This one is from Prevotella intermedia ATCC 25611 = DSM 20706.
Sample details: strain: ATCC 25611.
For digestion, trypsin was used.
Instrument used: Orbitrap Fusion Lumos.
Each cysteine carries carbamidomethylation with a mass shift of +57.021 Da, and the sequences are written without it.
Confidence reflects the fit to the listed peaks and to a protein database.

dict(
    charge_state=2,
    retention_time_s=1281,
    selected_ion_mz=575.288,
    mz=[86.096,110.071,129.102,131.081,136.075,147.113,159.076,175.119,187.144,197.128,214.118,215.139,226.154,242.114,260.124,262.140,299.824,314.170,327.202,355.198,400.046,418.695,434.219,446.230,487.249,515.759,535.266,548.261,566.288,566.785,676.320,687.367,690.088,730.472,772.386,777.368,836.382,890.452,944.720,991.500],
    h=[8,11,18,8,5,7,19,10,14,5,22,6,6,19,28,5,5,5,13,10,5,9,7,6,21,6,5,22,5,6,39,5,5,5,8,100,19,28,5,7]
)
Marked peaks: 175.119 y1 +R, 434.219 y3 +QM, 548.261 y4 +N, 676.320 y5 +Q, 777.368 y6 +T, 890.452 y7 +L, 991.500 y8 +T, 159.076 b2 +TG, 260.124 b3 +T, 487.249 y8-H2O^2+, 515.759 y9-H2O^2+, 242.114 b3-H2O, 355.198 b4-H2O, 131.081 a2, 566.288 p-H2O^2+, 187.144 TL-CO internal, 197.128 TL-H2O internal, 215.139 TL internal, 86.096 imm L/I, 566.785 p-H2O^2+ 13C
What it could be:
1) TGTLTQNQMR (very high, 99%)
PTMs: none | Chemical formula: C45H80N16O17S | Bonds covered: 7 of 9 | Residues the ladder does not order: T1-G2, Q8-M9